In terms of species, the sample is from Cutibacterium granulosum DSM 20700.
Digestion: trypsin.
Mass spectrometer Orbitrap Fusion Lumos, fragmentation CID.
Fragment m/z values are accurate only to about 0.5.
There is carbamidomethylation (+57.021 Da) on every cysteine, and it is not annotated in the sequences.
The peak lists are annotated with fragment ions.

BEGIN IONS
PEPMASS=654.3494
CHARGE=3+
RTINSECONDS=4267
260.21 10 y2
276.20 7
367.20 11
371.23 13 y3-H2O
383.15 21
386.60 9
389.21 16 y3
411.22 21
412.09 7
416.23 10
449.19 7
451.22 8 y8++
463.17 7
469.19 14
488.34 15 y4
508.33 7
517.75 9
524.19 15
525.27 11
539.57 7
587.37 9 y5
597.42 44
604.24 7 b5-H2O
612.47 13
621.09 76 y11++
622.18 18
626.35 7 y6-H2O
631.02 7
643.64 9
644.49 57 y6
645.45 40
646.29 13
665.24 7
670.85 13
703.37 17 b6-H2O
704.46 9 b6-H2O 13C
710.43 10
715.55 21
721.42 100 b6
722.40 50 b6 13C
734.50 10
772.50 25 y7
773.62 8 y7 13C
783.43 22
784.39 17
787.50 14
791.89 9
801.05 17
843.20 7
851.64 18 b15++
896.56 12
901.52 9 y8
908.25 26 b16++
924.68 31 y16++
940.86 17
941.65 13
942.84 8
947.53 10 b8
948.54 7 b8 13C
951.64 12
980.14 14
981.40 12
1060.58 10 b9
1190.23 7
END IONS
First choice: LFTMEVPEIEQGVVEIK [99%]
Precursor mass error: +1.9 ppm; Explained intensity: 49%; Bonds covered: 11 of 16; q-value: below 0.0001; Species: Cutibacterium granulosum; Precursor neutral mass: 1960.026 Da